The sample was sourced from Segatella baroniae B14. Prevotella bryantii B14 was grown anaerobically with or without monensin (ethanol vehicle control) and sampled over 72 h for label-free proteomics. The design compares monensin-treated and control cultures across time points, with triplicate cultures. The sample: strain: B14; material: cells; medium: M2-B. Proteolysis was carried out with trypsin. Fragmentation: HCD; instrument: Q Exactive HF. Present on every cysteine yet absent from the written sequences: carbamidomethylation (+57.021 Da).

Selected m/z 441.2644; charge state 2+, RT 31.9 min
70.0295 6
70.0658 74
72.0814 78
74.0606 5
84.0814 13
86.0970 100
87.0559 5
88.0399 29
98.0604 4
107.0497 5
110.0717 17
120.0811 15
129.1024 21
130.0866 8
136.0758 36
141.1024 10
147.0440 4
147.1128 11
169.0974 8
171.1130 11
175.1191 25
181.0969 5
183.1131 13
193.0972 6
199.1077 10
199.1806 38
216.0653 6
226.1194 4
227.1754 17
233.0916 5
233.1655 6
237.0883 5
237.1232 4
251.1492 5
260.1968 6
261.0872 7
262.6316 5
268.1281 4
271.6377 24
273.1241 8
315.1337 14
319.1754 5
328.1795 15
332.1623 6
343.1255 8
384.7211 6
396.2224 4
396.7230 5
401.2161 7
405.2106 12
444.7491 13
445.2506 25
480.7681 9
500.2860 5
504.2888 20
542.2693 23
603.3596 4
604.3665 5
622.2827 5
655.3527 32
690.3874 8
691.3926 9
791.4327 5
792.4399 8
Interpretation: IILHTER (98%)
Mods: none
Chemical formula: C39H68N12O11
Monoisotopic mass: 880.5131 Da
Mass error: +1.4 ppm
Taxon: Segatella baroniae
Observed mass: 880.514 Da
Fragment assignments: 175.1191 y1 | 405.2106 y3 | 542.2693 y4 | 271.6377 y4^2+ | 655.3527 y5 | 328.1795 y5^2+ | 384.7211 y6^2+ | 227.1754 b2 | 262.6316 y4-H2O^2+ | 319.1754 y5-H2O^2+ | 199.1806 a2 | 74.0606 immonium T | 86.0970 immonium L/I | 110.0717 immonium H